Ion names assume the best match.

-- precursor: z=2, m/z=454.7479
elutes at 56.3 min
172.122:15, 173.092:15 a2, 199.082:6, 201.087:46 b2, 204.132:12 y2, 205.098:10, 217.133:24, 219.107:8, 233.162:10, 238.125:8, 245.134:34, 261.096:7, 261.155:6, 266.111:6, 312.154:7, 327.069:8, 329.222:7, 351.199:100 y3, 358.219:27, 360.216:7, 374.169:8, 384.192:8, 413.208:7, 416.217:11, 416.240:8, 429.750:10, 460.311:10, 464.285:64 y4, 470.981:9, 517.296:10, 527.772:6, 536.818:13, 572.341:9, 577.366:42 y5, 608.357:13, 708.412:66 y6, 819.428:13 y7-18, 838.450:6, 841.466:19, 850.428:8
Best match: AEMLLFGK
Confidence: high, 99%
Modified residues: none
Chemical formula: C42H69N9O11S
Theoretical neutral mass: 907.4837 Da
Share of listed intensity explained: 51%
Bonds covered: 5 of 7
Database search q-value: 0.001
Stretches of unproven order: A1-E2, G7-K8

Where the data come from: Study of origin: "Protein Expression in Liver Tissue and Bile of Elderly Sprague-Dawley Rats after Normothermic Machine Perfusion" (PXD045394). In terms of species, the sample is from Rattus norvegicus. Experimental condition: strain: Sprague-Dawley; material: liver tissue. The digesting enzyme was trypsin. Which instrument? impact II.